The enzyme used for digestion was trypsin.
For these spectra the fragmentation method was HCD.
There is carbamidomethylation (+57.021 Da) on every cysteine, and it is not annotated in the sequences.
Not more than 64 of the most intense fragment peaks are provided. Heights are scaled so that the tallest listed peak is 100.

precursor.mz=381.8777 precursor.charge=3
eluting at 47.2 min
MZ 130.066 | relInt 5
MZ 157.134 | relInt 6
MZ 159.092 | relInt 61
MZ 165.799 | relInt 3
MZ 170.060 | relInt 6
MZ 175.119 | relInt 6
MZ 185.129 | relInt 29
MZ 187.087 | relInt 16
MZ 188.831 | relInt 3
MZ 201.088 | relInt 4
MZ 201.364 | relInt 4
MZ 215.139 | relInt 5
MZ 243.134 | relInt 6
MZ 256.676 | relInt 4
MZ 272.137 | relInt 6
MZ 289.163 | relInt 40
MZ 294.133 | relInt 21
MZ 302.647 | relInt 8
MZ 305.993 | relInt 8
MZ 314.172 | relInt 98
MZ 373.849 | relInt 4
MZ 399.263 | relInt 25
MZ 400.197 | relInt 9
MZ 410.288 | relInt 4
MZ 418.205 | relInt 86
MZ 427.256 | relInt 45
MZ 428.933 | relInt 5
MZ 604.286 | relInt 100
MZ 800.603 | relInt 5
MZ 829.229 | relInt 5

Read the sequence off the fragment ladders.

Given a precursor m/z of 381.8777 and a charge of 3+, the neutral mass equals 1142.611 Da.

The y ladder begins at 19.018 (water plus a proton) and is read from the C-terminus:
y1 175.119: +156.101 = R
y2 289.163: +114.044 = N
y3 418.205: +129.042 = maybe E
y4 604.286: +186.081 = W
Step from the last y ion to MH+: 539.33 = a stretch that the mass alone does not identify

b ladder as read from the N-terminus, with a proton (1.007) as the base:
b2 185.129: +184.122 = a mass that would fit A + L/I
b3 314.172: +129.043 = E
b4 427.256: +113.084 = L/I

Across the two ladders, b 427.256 to the complement of y 604.286: 113.08 = L/I

These singly charged ions give only part of the sequence: <184.122>ELLW<129.042>NR. L stands for leucine or isoleucine, which have the same mass.

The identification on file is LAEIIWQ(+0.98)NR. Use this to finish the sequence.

- LA: calculated 184.121, observed 184.122
- Q(+0.98): calculated 129.043, observed 129.042
The peptide's calculated mass is 1142.608 Da.

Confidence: very strong
Fragment ions:
157.13  a2
159.09  immonium W
175.12  y1
185.13  b2
201.09  internal AE
215.14  internal EI-CO
243.13  internal EI
272.14  y2-NH3
289.16  y2
294.13  y4-NH3++
302.65  y4++
314.17  b3
399.26  a4
400.20  y3-H2O
418.21  y3
427.26  b4
604.29  y4